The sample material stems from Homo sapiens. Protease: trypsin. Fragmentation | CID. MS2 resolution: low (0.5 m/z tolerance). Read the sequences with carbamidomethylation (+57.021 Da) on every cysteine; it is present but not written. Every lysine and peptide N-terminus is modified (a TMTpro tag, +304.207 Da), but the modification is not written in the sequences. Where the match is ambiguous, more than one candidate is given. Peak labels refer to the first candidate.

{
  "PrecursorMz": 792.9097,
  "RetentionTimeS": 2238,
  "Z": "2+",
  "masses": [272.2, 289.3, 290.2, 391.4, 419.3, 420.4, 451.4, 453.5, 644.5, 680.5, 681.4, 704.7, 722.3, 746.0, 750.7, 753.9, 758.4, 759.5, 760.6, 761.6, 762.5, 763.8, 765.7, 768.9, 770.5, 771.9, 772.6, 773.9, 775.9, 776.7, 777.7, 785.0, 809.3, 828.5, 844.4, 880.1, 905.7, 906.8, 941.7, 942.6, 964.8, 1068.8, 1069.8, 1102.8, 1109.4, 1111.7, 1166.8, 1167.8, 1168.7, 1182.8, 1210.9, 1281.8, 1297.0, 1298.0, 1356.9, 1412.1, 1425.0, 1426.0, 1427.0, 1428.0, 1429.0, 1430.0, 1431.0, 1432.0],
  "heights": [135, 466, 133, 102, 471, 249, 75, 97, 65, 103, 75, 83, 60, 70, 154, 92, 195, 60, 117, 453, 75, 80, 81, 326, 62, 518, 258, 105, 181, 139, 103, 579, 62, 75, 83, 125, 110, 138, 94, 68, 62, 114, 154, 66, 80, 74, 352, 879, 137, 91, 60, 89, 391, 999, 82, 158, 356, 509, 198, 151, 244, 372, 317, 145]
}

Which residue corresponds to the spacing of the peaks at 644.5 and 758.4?
The residue matching the gap of 113.9 is asparagine (N), residue mass 114.0.

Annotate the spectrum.
419.3 = b1 | 289.3 = y2 | 1297.0 = b8 | 1166.8 = y9 | 758.4 = b4 | 1069.8 = y8 | 272.2 = y2-NH3 | 1068.8 = b6 | 905.7 = b5 | 680.5 = y5 | 391.4 = a1 | 941.7 = y7 | 942.6 = y7 13C | 644.5 = b3 | 759.5 = b4 13C

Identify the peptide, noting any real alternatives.
NPQNFYLDNR
ID confidence: very high